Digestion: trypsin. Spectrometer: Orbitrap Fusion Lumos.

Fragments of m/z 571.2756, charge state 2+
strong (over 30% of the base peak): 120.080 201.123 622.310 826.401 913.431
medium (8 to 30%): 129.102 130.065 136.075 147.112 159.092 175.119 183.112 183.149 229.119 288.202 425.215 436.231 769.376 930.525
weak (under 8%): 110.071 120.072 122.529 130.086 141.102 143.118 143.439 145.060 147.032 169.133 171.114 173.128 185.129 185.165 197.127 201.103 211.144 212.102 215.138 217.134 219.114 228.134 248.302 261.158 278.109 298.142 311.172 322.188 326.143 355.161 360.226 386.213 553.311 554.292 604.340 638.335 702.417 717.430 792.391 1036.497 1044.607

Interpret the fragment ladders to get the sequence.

The neutral mass calculated from the precursor m/z 571.2756 and charge 2+ is 1140.537 Da.

y ions read from the C-terminal end; the starting point is water plus a proton (19.018):
y1 175.119: +156.101 = R
y2 322.188: +147.069 = F
y3 436.231: +114.043 = N
y4 622.310: +186.079 = W
y5 769.376: +147.066 = F
y6 826.401: +57.025 = G
y7 913.431: +87.030 = S
Interval from the last y ion to the full peptide (MH+): 228.11 = possibly D + L/I, or E + V, or M + P (order not shown)

What the steps support is <gap 228.11>SGFWNFR; they leave the rest open.

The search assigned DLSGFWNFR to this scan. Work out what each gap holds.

The gap of 228.11 is DL, calculated 228.111.
Its calculated mass is 1140.535 Da, and the precursor gives 1140.537.

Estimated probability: 0.99
Fragment ions:
  175.119 y1
  322.188 y2
  436.231 y3
  622.310 y4
  769.376 y5
  826.401 y6
  913.431 y7
  229.119 b2
  298.142 b3-H2O
  355.161 b4-H2O
  201.123 a2
  145.060 int(SG)
  120.080 F immonium
  159.092 W immonium